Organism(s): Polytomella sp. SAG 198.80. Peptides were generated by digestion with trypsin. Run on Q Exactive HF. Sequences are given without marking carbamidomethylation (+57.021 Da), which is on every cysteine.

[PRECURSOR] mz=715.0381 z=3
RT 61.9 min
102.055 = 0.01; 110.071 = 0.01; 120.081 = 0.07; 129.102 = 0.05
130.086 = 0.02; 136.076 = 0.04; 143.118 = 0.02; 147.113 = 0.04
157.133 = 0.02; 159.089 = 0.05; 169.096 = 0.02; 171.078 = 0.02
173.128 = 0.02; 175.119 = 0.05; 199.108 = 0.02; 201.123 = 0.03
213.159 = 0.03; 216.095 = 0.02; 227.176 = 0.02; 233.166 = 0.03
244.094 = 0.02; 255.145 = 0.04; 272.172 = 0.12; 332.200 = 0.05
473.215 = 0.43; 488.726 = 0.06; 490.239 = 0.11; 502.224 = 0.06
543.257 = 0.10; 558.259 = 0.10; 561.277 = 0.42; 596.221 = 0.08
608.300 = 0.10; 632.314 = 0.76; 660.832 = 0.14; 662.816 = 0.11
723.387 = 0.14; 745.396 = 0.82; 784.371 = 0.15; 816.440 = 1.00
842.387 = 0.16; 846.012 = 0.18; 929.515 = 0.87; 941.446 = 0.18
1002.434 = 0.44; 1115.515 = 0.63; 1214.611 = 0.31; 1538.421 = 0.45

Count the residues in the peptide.
The peptide has 21 residues.

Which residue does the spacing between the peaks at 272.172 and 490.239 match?
Gap: 218.067 | Match: tryptophan (W) with dioxidation | Residue mass: 218.069

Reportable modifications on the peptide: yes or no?
Yes, modified as follows: dioxidation on W19.

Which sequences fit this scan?
VSSPEGSSAEALVLALAAW[Dioxidation]PR
Est. probability: 90%

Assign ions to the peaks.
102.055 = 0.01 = imm(E); 110.071 = 0.01 = ?; 120.081 = 0.07 = ?; 129.102 = 0.05 = ?
130.086 = 0.02 = ?; 136.076 = 0.04 = ?; 143.118 = 0.02 = ?; 147.113 = 0.04 = ?
157.133 = 0.02 = ?; 159.089 = 0.05 = imm(W); 169.096 = 0.02 = b2-H2O+; 171.078 = 0.02 = ?
173.128 = 0.02 = ?; 175.119 = 0.05 = y1+; 199.108 = 0.02 = ?; 201.123 = 0.03 = ?
213.159 = 0.03 = internal LV; 216.095 = 0.02 = ?; 227.176 = 0.02 = ?; 233.166 = 0.03 = ?
244.094 = 0.02 = ?; 255.145 = 0.04 = y2-NH3+; 272.172 = 0.12 = y2+; 332.200 = 0.05 = ?
473.215 = 0.43 = y3-NH3+; 488.726 = 0.06 = ?; 490.239 = 0.11 = y3+; 502.224 = 0.06 = ?
543.257 = 0.10 = ?; 558.259 = 0.10 = ?; 561.277 = 0.42 = y4+; 596.221 = 0.08 = ?
608.300 = 0.10 = ?; 632.314 = 0.76 = y5+; 660.832 = 0.14 = ?; 662.816 = 0.11 = ?
723.387 = 0.14 = ?; 745.396 = 0.82 = y6+; 784.371 = 0.15 = ?; 816.440 = 1.00 = y7+
842.387 = 0.16 = ?; 846.012 = 0.18 = ?; 929.515 = 0.87 = y8+; 941.446 = 0.18 = ?
1002.434 = 0.44 = b11+; 1115.515 = 0.63 = b12+; 1214.611 = 0.31 = ?; 1538.421 = 0.45 = ?

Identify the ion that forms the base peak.
The peak at m/z 816.440 is assigned to y7+, which represents the last 7 residues (ALAAWPR), charge 1+.

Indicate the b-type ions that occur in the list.
b11 and b12.

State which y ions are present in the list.
y1, y2, y3, y4, y5, y6, y7 and y8.

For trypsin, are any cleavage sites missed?
Count: 0.